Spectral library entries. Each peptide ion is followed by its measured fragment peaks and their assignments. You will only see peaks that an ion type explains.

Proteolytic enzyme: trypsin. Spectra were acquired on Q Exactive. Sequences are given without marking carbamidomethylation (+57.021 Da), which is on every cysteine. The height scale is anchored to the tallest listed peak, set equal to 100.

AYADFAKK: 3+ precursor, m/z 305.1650
101.108, 1 = imm. K; 120.081, 21 = imm. F; 129.103, 43 = y1-H2O; 130.087, 5 = y1-NH3; 136.076, 100 = imm. Y; 147.113, 8 = y1; 159.077, 4 = AD-CO internal; 187.072, 3 = AD internal
200.140, 10 = AK internal; 207.114, 27 = a2; 235.109, 9 = b2; 247.162, 1 = y4^2; 257.197, 1 = y2-H2O; 263.104, 4 = DF internal; 275.209, 8 = y2; 334.141, 5 = ADF internal
346.245, 7 = y3; 493.314, 8 = y4; 608.341, 8 = y5; 679.380, 4 = y6
Conf.: confident